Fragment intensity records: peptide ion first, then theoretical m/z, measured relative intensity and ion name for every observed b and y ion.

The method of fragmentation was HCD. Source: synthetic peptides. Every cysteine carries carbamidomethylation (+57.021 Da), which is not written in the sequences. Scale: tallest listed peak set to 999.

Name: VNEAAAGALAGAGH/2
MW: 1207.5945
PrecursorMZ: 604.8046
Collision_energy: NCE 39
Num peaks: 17
156.077 999 y1
213.098 859 y2
214.119 839 b2
284.135 310 y3
341.157 869 y4
343.161 460 b3
412.194 689 y5
414.198 80 b4
485.235 30 b5
525.278 270 y6
596.315 90 y7
653.337 340 y8
724.374 270 y9
795.411 200 y10
866.448 120 y11
995.490 30 y12
1109.533 20 y13

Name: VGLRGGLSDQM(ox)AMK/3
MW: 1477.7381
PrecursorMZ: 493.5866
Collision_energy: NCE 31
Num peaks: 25
147.113 270 y1
157.097 80 b2
278.153 130 y2
312.646 30 y5++
327.208 40 b7++
349.190 120 y3
370.159 30 y6++
370.724 20 b8++
413.675 40 y7++
426.282 30 b4
428.238 40 b9++
492.267 70 b10++
540.325 170 b6
565.785 70 b11++
601.303 20 b12++
605.289 30 y11++
624.284 180 y5
653.409 330 b7
661.831 180 y12++
690.342 999 y13++
739.311 160 y6
740.441 70 b8
826.343 170 y7
855.468 90 b9
983.527 30 b10

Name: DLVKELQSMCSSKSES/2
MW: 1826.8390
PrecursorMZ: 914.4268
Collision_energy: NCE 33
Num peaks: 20
106.050 60 y1
229.118 999 b2
328.187 280 b3
450.219 240 y4
456.282 110 b4
537.251 150 y5
585.324 450 b5
624.284 130 y6
698.408 230 b6
750.837 240 y13++
784.314 200 y7
797.384 120 b14++
800.371 80 y14++
826.467 150 b7
861.906 100 b15++
913.499 50 b8
915.355 70 y8
1002.387 260 y9
1130.445 140 y10
1243.529 130 y11

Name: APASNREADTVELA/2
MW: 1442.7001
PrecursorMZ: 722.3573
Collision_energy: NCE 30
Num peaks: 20
169.097 90 b2
203.139 300 y2
240.134 40 b3
327.166 20 b4
332.182 50 y3
456.712 80 b9++
507.236 390 b10++
556.770 250 b11++
597.310 30 b6
621.291 999 b12++
677.833 100 b13++
686.839 20 y13++
726.353 50 b7
797.390 70 b8
912.417 170 b9
1013.465 250 b10
1112.533 310 b11
1204.580 40 y11
1241.576 609 b12
1275.618 40 y12

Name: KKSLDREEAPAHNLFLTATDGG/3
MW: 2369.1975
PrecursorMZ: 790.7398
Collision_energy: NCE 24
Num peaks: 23
129.102 333 b2++
133.061 291 y2
248.088 458 y3
257.197 42 b2
349.135 541 y4
420.173 291 y5
493.767 83 b8++
521.220 291 y6
529.285 125 b9++
572.340 42 b5
613.330 83 b11++
634.304 125 y7
681.860 250 b12++
738.881 208 b13++
795.423 624 b14++
868.958 624 b15++
925.500 999 b16++
976.023 416 b17++
1011.542 916 b18++
1057.511 125 y20++
1062.066 458 b19++
1119.579 333 b20++
1121.559 166 y21++

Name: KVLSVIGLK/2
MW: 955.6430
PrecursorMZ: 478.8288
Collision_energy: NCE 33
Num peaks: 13
147.113 434 y1
228.171 87 b2
260.197 87 y2
317.218 391 y3
341.255 43 b3
430.302 239 y4
527.355 109 b5
529.371 109 y5
616.403 261 y6
640.439 130 b6
729.487 999 y7
810.545 22 b8
828.555 391 y8

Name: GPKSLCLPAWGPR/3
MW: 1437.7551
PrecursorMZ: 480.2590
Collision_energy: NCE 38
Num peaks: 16
155.081 70 b2
175.119 80 y1
272.172 50 y2
283.176 90 b3
322.165 30 b6++
329.193 190 y3
342.185 100 y6++
370.208 40 b4
483.293 160 b5
515.273 500 y4
535.284 20 y9++
586.310 420 y5
643.323 300 b6
683.362 999 y6
756.407 100 b7
796.446 30 y7

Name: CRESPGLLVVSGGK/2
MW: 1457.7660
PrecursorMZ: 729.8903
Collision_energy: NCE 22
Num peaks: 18
147.113 160 y1
204.134 180 y2
261.156 529 y3
348.188 999 y4
447.256 699 y5
457.232 210 b8++
506.766 490 b9++
533.214 170 b4
546.325 360 y6
556.300 110 b10++
800.372 170 b7
913.456 569 b8
1012.524 849 b9
1111.593 719 b10
1142.642 180 y12
1198.625 360 b11
1255.646 150 b12
1312.668 150 b13

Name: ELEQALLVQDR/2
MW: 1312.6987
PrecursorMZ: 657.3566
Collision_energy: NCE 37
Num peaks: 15
175.119 729 y1
243.134 380 b2
290.146 160 y2
372.177 70 b3
418.204 509 y3
500.235 100 b4
517.273 899 y4
571.272 60 b5
630.357 999 y5
684.356 10 b6
743.441 849 y6
797.440 30 b7
814.478 829 y7
942.537 380 y8
1071.579 270 y9

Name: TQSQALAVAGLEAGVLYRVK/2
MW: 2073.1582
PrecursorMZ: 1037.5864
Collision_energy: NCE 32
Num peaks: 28
147.113 40 y1
230.114 350 b2
317.146 80 b3
402.282 70 y3
445.204 80 b4
516.241 250 b5
565.346 90 y4
629.325 140 b6
678.430 110 y5
700.362 170 b7
777.498 30 y6
779.969 30 y15++
799.431 100 b8
815.488 30 y16++
834.520 160 y7
870.468 70 b9
879.517 40 y17++
905.557 280 y8
923.033 100 y18++
1034.599 240 y9
1147.683 150 y10
1204.705 739 y11
1275.742 999 y12
1374.810 619 y13
1445.848 769 y14
1558.932 250 y15
1629.969 170 y16
1845.059 70 y18